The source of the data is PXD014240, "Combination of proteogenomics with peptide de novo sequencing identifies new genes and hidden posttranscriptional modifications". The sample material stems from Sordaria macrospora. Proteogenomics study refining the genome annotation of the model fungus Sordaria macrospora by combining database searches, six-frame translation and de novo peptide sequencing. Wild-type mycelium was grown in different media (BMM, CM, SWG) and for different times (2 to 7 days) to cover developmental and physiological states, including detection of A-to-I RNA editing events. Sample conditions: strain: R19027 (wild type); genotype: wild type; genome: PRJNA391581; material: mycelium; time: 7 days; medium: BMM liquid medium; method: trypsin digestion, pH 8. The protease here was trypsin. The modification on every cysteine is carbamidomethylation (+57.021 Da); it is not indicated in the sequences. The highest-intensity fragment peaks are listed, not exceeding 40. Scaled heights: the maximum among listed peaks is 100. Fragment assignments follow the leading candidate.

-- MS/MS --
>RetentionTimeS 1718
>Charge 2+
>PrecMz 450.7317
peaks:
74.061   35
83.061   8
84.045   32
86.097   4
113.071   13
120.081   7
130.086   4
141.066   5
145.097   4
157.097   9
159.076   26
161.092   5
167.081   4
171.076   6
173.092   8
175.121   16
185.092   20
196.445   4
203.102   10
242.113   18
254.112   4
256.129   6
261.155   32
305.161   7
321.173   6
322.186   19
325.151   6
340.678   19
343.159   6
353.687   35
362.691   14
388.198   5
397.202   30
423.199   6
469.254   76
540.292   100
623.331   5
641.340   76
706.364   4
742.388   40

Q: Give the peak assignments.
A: 540.29 (y4); 469.25 (y3); 641.34 (y5); 742.39 (y6); 74.06 (immonium T); 159.08 (b2); 185.09 (internal TT-H2O); 322.19 (y2); 242.11 (b3-H2O); 175.12 (y1); 362.69 (y6-H2O^2+); 203.10 (internal TT); 173.09 (internal TA); 305.16 (y2-NH3); 120.08 (immonium F); 321.17 (y5^2+); 343.16 (b4-H2O); 623.33 (y5-H2O); 141.07 (b2-H2O); 145.10 (internal TA-CO)

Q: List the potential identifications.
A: ASTTAFFR 0.99

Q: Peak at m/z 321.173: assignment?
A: m/z: 321.173 | Ion: y5^2+ | Description: the last 5 residues (TAFFR), charge 2+

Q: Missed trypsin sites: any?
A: The peptide contains none.

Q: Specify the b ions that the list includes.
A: b2.

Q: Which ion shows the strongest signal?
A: m/z 540.292 represents y4, namely the last 4 residues (AFFR), charge 1+.